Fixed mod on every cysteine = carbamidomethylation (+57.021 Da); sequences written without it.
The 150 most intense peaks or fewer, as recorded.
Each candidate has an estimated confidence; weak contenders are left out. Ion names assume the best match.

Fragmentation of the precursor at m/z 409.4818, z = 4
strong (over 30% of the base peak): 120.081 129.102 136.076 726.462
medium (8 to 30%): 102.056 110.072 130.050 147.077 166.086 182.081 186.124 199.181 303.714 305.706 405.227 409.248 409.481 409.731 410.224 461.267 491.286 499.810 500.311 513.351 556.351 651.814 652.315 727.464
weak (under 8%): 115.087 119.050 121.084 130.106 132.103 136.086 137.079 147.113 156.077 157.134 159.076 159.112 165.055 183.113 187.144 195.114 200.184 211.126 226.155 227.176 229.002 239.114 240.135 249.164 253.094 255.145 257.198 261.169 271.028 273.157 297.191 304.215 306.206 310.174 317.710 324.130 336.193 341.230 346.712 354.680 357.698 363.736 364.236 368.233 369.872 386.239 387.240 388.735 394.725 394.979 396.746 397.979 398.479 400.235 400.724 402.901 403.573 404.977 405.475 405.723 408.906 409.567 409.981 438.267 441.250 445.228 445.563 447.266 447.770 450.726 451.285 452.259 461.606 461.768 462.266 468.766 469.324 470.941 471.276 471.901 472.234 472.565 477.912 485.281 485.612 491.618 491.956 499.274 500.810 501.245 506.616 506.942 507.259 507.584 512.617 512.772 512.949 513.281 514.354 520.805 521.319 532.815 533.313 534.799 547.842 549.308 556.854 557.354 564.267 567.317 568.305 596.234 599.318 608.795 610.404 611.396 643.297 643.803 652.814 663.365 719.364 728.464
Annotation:
y1 182.081
y2 310.174
y3 438.267
y4 567.317
y5(2+) 357.698
y7(2+) 450.726
y8(2+) 501.245
y12(3+) 512.617
b4(2+) 261.169
b5(2+) 317.710
b6(2+) 368.233
b7(2+) 396.746
b8(2+) 461.267
b9(2+) 534.799
b10(2+) 599.318
b11(2+) 663.365
b12(3+) 485.281
y2-NH3(2+) 147.077
y3-NH3(2+) 211.126
y4-H2O 549.308
b8-H2O(2+) 452.259
p-H2O(4+) 404.977
p-NH3(4+) 405.227
p(4+) 409.481
internal EKK 386.239
imm(E) 102.056
imm(H) 110.072
imm(F) 120.081
imm(Y) 136.076
imm(F) 13C 121.084
imm(Y) 13C 137.079
p-NH3(4+) 13C 405.475
p-NH3(4+) 13C2 405.723
p(4+) 13C 409.731
p(4+) 13C2 409.981
b8(2+) 13C 461.768
b8(2+) 13C2 462.266
b12(3+) 13C 485.612
y12(3+) 13C 512.949
y12(3+) 13C2 513.281
Sequence: VKRHLTGEFEKKY
Est. probability: 99%
Lower-ranked matches: -
Calculated mass: 1633.8940 Da
Matched intensity: 35%
Bond coverage: 10 of 12
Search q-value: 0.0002
Taxon: Homo sapiens
Measured neutral mass: 1633.898 Da

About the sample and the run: Taxonomy: Homo sapiens. Sample conditions: material: prefrontal cortex, sarkosyl-insoluble filament extract; clinical group: FTLD-TDP type C; extract: sarkosyl-insoluble, chymotrypsin digest; fraction: 4. Cleavage enzyme: chymotrypsin. Precursors were fragmented using HCD; instrument: Q Exactive Plus.